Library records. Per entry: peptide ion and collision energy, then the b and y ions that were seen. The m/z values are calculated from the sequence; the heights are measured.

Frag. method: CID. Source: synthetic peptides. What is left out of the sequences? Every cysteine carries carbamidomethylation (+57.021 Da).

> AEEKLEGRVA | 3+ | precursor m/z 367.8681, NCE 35
(173.116 13%) y3++|(189.123 1%) y2+|(201.087 14%) b2+
(266.148 1%) y5++|(286.158 1%) b5++|(322.690 1%) y6++
(330.130 1%) b3+|(345.224 1%) y3+|(350.679 2%) b6++
(379.190 1%) b7++|(386.737 3%) y7++|(402.246 5%) y4+
(451.259 100%) y8++|(457.241 1%) b8++|(458.225 1%) b4+
(506.775 22%) b9++|(515.780 24%) y9++|(531.289 2%) y5+
(571.309 1%) b5+|(644.373 2%) y6+|(700.351 1%) b6+
(772.468 1%) y7+

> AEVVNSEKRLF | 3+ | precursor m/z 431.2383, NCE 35
(166.086 1%) y1+|(201.087 11%) b2+|(279.170 1%) y2+
(282.187 1%) y4++|(300.155 1%) b3+|(346.708 1%) y5++
(390.224 1%) y6++|(399.224 1%) b4+|(435.271 1%) y3+
(447.246 2%) y7++|(496.780 18%) y8++|(507.272 1%) b9++
(513.267 1%) b5+|(546.314 100%) y9++|(563.814 1%) b10++
(600.299 1%) b6+|(610.835 5%) y10++|(692.409 1%) y5+
(729.341 1%) b7+|(779.441 1%) y6+|(893.484 1%) y7+

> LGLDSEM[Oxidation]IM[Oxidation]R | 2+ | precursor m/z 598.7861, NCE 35
(171.113 2%) b2+|(175.119 6%) y1+|(284.197 11%) b3+
(322.154 21%) y2+|(356.162 1%) y5++|(399.224 50%) b4+
(435.238 19%) y3+|(457.191 5%) y7++|(486.256 8%) b5+
(513.733 71%) y8++|(542.244 33%) y9++|(582.274 36%) y4+
(615.298 6%) b6+|(711.316 33%) y5+|(762.334 10%) b7+
(798.348 98%) y6+|(875.418 14%) b8+|(913.375 100%) y7+
(1022.453 18%) b9+|(1026.459 10%) y8+|(1083.481 13%) y9+

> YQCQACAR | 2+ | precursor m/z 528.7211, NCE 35
(175.119 3%) y1+|(239.116 1%) y4++|(246.156 2%) y2+
(292.129 31%) b2+|(303.145 1%) y5++|(383.160 5%) y6++
(406.187 12%) y3+|(447.189 9%) y7++|(452.160 14%) b3+
(477.224 19%) y4+|(580.218 4%) b4+|(605.282 17%) y5+
(651.255 4%) b5+|(765.313 100%) y6+|(811.286 2%) b6+
(882.323 3%) b7+|(893.372 1%) y7+

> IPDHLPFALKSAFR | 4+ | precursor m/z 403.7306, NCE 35
(161.597 1%) y2++|(203.455 1%) y5+++|(232.119 1%) b4++
(240.632 2%) y4++|(241.150 2%) y6+++|(304.679 1%) y5++
(313.852 1%) y8+++|(346.203 1%) y9+++|(361.221 1%) y6++
(378.222 1%) b10+++|(383.897 1%) y10+++|(396.740 1%) y7++
(410.721 1%) b7++|(446.240 2%) b8++|(500.277 100%) y13+++
(502.782 2%) b9++|(566.829 2%) b10++|(575.343 5%) y10++
(576.314 13%) b5+|(608.352 2%) y5+|(610.345 1%) b11++
(643.872 9%) y11++|(645.864 1%) b12++|(673.367 1%) b6+
(701.385 2%) y12++|(719.398 1%) b13++|(721.436 1%) y6+
(749.912 1%) y13++|(792.473 1%) y7+|(820.435 1%) b7+
(891.472 3%) b8+|(939.541 1%) y8+|(1004.556 1%) b9+
(1036.594 1%) y9+

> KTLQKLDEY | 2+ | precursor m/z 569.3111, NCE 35
(182.081 13%) y1+|(230.150 8%) b2+|(236.150 1%) b4++
(300.197 1%) b5++|(311.124 10%) y2+|(334.169 2%) y5++
(343.234 12%) b3+|(398.198 1%) y6++|(414.253 26%) b7++
(426.151 9%) y3+|(471.293 21%) b4+|(478.774 75%) b8++
(505.264 2%) y8++|(539.235 12%) y4+|(599.388 23%) b5+
(667.330 36%) y5+|(712.472 28%) b6+|(795.388 23%) y6+
(827.499 72%) b7+|(908.472 55%) y7+|(956.541 13%) b8+
(1009.520 100%) y8+

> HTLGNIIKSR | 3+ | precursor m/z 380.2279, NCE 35
(120.061 1%) b2++|(175.119 11%) y1+|(195.627 9%) y3++
(205.113 1%) b4++|(239.114 17%) b2+|(252.169 19%) y4++
(262.135 28%) b5++|(262.151 28%) y2+|(308.711 8%) y5++
(318.677 4%) b6++|(352.198 8%) b3+|(365.732 17%) y6++
(390.246 100%) y3+|(394.243 16%) y7++|(409.219 4%) b4+
(439.266 3%) b8++|(450.785 79%) y8++|(482.782 4%) b9++
(501.309 98%) y9++|(503.330 53%) y4+|(523.262 39%) b5+
(616.414 3%) y5+|(636.346 33%) b6+|(730.457 1%) y6+
(749.430 3%) b7+|(787.478 4%) y7+

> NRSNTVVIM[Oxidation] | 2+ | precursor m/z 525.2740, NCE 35
(166.053 37%) y1+|(271.151 2%) b2+|(279.137 79%) y2+
(287.141 2%) b5++|(336.675 1%) b6++|(358.183 1%) b3+
(378.206 56%) y3+|(386.209 8%) b7++|(442.751 26%) b8++
(468.253 2%) y8++|(472.226 5%) b4+|(477.274 10%) y4+
(573.274 6%) b5+|(578.322 2%) y5+|(672.342 69%) b6+
(692.365 1%) y6+|(771.411 100%) b7+|(779.397 3%) y7+
(884.495 83%) b8+|(935.498 1%) y8+

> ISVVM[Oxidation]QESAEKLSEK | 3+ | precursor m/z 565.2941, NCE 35
(182.097 1%) y3++|(201.123 7%) b2+|(238.639 1%) y4++
(276.155 1%) y2+|(300.192 2%) b3+|(302.687 1%) y5++
(363.187 1%) y3+|(367.208 1%) y6++|(399.260 2%) b4+
(402.727 1%) y7++|(446.243 7%) y8++|(476.271 2%) y4+
(510.764 4%) y9++|(546.296 3%) b5+|(574.793 2%) y10++
(604.366 2%) y5+|(648.311 23%) y11++|(666.347 7%) b12++
(674.354 1%) b6+|(697.845 46%) y12++|(709.863 1%) b13++
(733.409 2%) y6+|(747.379 100%) y13++|(774.385 2%) b14++
(790.895 72%) y14++|(803.397 2%) b7+|(804.446 1%) y7+
(890.429 1%) b8+|(891.478 2%) y8+|(961.466 1%) b9+
(1020.521 1%) y9+|(1090.509 1%) b10+|(1148.579 1%) y10+
(1218.604 1%) b11+|(1295.615 1%) y11+|(1331.688 1%) b12+
(1394.683 1%) y12+